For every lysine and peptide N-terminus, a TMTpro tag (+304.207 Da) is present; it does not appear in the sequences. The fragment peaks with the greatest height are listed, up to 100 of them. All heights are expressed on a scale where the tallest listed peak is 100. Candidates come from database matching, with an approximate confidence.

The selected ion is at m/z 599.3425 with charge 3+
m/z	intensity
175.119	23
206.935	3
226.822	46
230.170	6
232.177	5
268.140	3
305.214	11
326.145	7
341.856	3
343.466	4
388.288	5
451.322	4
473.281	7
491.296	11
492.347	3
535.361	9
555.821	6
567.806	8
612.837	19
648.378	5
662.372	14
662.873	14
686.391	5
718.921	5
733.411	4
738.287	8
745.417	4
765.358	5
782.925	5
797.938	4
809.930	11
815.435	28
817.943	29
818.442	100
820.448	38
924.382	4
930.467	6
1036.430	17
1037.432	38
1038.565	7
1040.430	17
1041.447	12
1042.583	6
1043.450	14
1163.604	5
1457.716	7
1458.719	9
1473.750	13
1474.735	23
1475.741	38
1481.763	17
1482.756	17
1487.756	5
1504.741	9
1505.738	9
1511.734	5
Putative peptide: KEDENVIGQR (0.99)
Modifications: only the fixed ones
Chemical formula: C64[13C]14H132N18[15N]4O25
Precursor mass error: -1.6 ppm
Matched intensity: 20%
Bond coverage: 7 of 9
From protein: OmpA-like domain-containing protein (B9G79_16470, A0A1Z3NC55)
Location: 28-37
Species: Bdellovibrio bacteriovorus
Assigned peaks:
  175.119 y1
  473.281 y4
  686.391 y6
  815.435 y7
  930.467 y8
  491.296 b3^2+
  555.821 b4^2+
  612.837 b5^2+
  662.372 b6^2+
  718.921 b7^2+
  305.214 intact tag
  662.873 b6^2+ isotope

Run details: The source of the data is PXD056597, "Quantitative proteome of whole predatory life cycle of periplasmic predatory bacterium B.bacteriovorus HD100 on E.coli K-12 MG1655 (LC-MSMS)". The sample under study is from Bdellovibrio bacteriovorus HD100. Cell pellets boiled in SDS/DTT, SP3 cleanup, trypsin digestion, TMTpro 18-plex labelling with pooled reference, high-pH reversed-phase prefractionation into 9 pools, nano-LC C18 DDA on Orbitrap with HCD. Sample details: strain: HD100 and K-12 MG1655; material: cell pellet; genotype: wild type; medium: Ca/HEPES buffer. The protein sample was treated with trypsin for digestion. Note that the instrument was Orbitrap Fusion Lumos.